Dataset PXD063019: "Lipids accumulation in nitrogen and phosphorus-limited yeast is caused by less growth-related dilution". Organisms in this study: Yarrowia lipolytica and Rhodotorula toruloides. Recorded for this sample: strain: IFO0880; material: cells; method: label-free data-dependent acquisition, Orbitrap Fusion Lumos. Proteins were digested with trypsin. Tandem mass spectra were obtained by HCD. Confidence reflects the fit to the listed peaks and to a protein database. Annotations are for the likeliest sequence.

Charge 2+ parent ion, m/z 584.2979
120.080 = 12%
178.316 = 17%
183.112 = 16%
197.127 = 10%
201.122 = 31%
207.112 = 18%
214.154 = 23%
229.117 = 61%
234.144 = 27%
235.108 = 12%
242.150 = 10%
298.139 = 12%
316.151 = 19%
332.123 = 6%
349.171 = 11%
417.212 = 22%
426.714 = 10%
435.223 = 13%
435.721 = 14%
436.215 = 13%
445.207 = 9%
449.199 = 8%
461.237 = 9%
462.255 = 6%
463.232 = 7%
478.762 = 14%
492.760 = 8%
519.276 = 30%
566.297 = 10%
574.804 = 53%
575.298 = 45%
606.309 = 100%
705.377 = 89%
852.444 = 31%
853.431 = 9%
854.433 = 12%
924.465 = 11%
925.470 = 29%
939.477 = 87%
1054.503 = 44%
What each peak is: 234.144 -> y2 | 349.171 -> y3 | 462.255 -> y4 | 519.276 -> y5 | 606.309 -> y6 | 705.377 -> y7 | 852.444 -> y8 | 939.477 -> y9 | 1054.503 -> y10 | 229.117 -> b2 | 316.151 -> b3 | 461.237 -> y9-H2O^2 | 298.139 -> b3-H2O | 445.207 -> b4-H2O | 201.122 -> a2 | 575.298 -> prec-H2O^2 | 207.112 -> SF-CO internal | 235.108 -> SF internal | 449.199 -> DSFV internal | 120.080 -> F immonium
Peptide candidates:
* LDSFVSGLDSK (99%)
Monoisotopic mass: 1166.5819 Da; Backbone bonds with an ion: 9 of 10; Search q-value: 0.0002; Neutral mass: 1166.581 Da; Residues whose order the peaks leave open: S10-K11